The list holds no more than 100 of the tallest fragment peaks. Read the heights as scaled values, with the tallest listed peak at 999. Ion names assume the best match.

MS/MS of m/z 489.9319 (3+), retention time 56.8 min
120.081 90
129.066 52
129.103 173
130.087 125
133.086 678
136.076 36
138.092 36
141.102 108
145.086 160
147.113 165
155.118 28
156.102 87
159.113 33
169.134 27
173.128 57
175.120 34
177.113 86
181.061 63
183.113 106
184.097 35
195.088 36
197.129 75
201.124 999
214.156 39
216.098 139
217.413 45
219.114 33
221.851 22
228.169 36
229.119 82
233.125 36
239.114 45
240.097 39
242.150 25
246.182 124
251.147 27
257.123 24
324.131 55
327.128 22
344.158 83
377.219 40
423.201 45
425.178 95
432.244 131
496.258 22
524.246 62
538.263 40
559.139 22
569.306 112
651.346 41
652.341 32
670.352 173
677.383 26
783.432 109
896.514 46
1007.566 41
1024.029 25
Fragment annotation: a2 = 201.124, y1-H2O = 129.103, y6 = 670.352, y1 = 147.113, int SQ = 216.098, y4 = 432.244, y1-NH3 = 130.087, y2 = 246.182, y5 = 569.306, y7 = 783.432, int THGE = 425.178, int SQQ = 344.158, b2 = 229.119, int HGE = 324.131, y8 = 896.514, int HGEV = 423.201, int TH = 239.114, y9-NH3 = 1007.566, int QL-CO = 214.156, y2-H2O = 228.169, int HG = 195.088, y6-H2O = 652.341, int QL = 242.150, int QQ = 257.123
Sequence: DLSQQLITHGEVK (0.99)
Calculated monoisotopic mass: 1466.7729 Da | Mass error: +0.7 ppm | Intensity explained: 56% | Cleavages seen: 8 of 12 | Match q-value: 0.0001 | Measured neutral mass: 1466.774 Da | Residues whose order the peaks leave open: D1-L2, S3-Q5, G10-E11

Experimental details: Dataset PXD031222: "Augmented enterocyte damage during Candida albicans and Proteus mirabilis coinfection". Species in the dataset: Candida albicans and Proteus mirabilis HI4320. Protein cleavage by trypsin. Instrument of acquisition: Q Exactive HF.